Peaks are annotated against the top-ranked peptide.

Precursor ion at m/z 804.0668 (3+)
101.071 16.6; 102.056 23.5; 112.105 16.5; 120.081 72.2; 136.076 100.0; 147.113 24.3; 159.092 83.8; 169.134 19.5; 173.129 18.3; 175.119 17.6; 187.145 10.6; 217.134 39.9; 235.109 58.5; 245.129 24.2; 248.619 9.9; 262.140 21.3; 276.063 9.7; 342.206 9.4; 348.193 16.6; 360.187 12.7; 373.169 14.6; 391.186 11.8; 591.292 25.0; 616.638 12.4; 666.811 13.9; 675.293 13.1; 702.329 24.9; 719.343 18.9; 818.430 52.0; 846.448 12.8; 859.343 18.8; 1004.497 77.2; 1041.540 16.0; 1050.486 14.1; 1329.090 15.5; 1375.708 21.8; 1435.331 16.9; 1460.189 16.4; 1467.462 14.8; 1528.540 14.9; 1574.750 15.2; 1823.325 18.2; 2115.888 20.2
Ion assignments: 101.07 [immonium Q], 102.06 [immonium E], 120.08 [immonium F], 136.08 [immonium Y], 147.11 [y1], 159.09 [immonium W], 217.13 [PF-CO internal], 235.11 [b2], 245.13 [PF internal], 262.14 [y2], 342.21 [LLD internal], 348.19 [b3], 360.19 [y6++], 373.17 [y3-H2O], 391.19 [y3], 591.29 [y5], 702.33 [y6-NH3], 719.34 [y6], 818.43 [y7], 1004.50 [y8], 1574.75 [b13-H2O]
Likeliest peptide: YALLDSEQEPFIWVQSLEDK (confidence 90%)
PTMs: none; Chemical formula: C111H164N24O36; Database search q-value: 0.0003; Protein match: Flagellar assembly factor FliW (fliW, S6A4R8); Protein positions: 37-56; Precursor neutral mass: 2409.179 Da

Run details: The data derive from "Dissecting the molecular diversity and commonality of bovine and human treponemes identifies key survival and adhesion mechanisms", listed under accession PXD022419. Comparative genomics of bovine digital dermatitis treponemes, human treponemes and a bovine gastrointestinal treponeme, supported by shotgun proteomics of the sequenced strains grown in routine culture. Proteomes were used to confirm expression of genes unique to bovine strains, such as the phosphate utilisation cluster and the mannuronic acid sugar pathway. Recorded for this sample: organism: Treponema pedis; material: cell pellet. Digestion enzyme: trypsin. Mass spectrometer used: Q Exactive.